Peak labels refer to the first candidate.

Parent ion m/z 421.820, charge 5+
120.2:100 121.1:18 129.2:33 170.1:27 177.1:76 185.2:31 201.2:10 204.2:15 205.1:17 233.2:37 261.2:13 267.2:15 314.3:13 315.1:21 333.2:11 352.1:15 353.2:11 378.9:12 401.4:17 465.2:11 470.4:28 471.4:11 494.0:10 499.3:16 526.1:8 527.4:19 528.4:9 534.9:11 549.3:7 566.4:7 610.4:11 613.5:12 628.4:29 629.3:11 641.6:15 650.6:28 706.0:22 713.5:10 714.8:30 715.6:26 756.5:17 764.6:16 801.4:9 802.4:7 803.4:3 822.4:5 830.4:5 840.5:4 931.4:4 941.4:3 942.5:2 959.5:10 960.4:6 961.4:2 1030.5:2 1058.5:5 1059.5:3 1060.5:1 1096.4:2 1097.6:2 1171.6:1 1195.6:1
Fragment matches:
y_2: 204.2
y_3: 333.2
y_4: 470.4
y_7: 801.4
y_7(2+): 401.4
y_12(2+): 650.6
y_13(2+): 714.8
y_14(2+): 764.6
b_2: 205.1
b_3: 352.1
b_4: 465.2
b_4(2+): 233.2
y_1-H2O: 129.2
y_3-H2O: 315.1
y_13-H2O(2+): 706.0
b_10-H2O: 1058.5
a_2: 177.1
imm F: 120.2
y_4 isotope: 471.4
b_10-H2O isotope: 1059.5
ID: GFFLLVEGGRIDHGHHEGK
Assignment confidence: almost certain
Mods: none
Intensity explained: 54%
Bond coverage: 10 of 18

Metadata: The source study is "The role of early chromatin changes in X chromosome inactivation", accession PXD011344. Organism(s): Mus musculus. The sample was digested using trypsin. Acquired on Orbitrap Fusion with HCD. Fragment tolerance: 0.5 m/z.